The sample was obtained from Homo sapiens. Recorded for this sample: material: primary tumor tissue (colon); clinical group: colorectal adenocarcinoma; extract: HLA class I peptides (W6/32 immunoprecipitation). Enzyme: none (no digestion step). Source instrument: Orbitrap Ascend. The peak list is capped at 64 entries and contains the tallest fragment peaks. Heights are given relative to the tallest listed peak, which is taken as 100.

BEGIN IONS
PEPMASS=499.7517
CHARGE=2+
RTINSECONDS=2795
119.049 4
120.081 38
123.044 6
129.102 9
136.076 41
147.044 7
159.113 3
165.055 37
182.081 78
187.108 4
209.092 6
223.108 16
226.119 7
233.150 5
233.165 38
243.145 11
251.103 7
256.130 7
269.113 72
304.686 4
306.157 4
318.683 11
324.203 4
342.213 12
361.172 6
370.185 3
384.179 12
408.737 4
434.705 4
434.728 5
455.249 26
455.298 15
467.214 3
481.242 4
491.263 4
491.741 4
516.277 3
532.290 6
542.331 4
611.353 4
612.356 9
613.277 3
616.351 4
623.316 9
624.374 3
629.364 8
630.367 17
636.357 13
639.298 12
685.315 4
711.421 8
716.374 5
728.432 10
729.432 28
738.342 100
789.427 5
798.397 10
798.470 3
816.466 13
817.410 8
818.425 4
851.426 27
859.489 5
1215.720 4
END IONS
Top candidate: FIDRPSTY
Estimated probability: 99%
Mods: none
Formula: C46H67N11O14
Calculated monoisotopic mass: 997.4869 Da
Mass error: +2.0 ppm
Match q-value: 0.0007
Species: Homo sapiens
Observed mass: 997.489 Da
Order taken from the database: P5-S6
Fragment matches:
y6: 738.342
y1: 182.081
imm. Y: 136.076
imm. F: 120.081
a2: 233.165
y7: 851.426
y5: 623.316
b4: 532.290
b6: 716.374
y4: 467.214
Further peaks fit a co-eluting peptide: NKVISSVSY (2+), giving b2 243.145, y2 269.113, b3 342.213, b4 455.298, b5 542.331, b6 629.364, b7 728.432